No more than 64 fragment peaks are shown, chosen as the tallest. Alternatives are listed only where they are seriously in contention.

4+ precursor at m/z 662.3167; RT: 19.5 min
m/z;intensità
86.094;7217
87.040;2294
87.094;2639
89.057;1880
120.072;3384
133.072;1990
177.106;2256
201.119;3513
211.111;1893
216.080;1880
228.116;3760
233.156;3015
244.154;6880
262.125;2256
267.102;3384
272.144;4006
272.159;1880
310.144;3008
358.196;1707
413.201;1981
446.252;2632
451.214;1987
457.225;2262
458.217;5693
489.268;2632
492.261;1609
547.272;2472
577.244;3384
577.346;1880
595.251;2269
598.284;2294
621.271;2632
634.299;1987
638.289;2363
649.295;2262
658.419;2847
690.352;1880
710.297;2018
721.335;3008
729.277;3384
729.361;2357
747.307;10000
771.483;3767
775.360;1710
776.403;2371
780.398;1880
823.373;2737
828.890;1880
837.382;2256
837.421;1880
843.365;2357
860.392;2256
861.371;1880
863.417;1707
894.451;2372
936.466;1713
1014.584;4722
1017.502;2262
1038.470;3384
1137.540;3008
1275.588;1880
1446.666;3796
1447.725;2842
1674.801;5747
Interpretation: (+57.02)-TLADSSDILNIATHVSETTMNLDK 35%
Observed mass: 2645.238 Da
Fragment ions: 489.268 is y4, 1038.470 is y9, 1137.540 is y10, 1446.666 is y13, 780.398 is y14++, 837.421 is y15++, 272.159 is b2, 458.217 is b4, 747.307 is b7, 860.392 is b8, 358.196 is y3-NH3, 828.890 is y15-NH3++, 86.094 is immonium L/I

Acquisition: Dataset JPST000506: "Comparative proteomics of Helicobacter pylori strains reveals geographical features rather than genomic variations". Sample details: organism: Helicobacter pylori. enzyme=trypsin.